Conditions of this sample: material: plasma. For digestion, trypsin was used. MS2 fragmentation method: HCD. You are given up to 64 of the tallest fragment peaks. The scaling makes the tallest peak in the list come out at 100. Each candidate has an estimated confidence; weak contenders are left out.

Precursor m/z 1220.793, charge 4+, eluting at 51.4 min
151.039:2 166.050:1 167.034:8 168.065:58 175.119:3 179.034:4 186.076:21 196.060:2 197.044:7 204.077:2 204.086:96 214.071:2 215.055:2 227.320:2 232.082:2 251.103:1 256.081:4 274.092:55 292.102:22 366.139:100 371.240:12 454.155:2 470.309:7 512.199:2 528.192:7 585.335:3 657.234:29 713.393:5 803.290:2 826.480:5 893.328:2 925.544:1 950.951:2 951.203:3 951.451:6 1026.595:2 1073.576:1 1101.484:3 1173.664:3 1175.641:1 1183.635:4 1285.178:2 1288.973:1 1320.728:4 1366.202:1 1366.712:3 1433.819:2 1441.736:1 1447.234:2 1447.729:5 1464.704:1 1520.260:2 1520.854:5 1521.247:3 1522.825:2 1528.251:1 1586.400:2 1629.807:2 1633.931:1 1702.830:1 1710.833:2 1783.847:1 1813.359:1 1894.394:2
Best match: VSN(HexNAc5Hex6Fuc1NeuAc2)QTLSLFFTVLQDVPVR via the M+1 peak
How sure: probable, 90%
Modified residues: an N-glycan of composition HexNAc5Hex6Fuc1NeuAc2 on N3
Bond coverage: 13 of 18
Residues whose order the peaks leave open: V1-T5, P17-V18
Peaks accounted for: 175.119 = y1 | 371.240 = y3 | 470.309 = y4 | 585.335 = y5 | 713.393 = y6 | 826.480 = y7 | 925.544 = y8 | 1026.595 = y9 | 1173.664 = y10 | 1320.728 = y11 | 1433.819 = y12 | 1520.854 = y13 | 1633.931 = y14 | 168.065 = HexNAc-2H2O | 186.076 = HexNAc-H2O | 204.086 = HexNAc | 274.092 = NeuAc-H2O | 292.102 = NeuAc | 366.139 = HexHexNAc | 512.199 = HexHexNAcFuc | 528.192 = Hex2HexNAc | 657.234 = HexHexNAcNeuAc | 1183.635 = Y1^2+ | 1285.178 = Y2^2+ | 1366.202 = Y3^2+ | 1447.234 = Y4^2+ | 1528.251 = Y5^2+ | 1366.712 = Y3^2+ isotope | 1447.729 = Y4^2+ isotope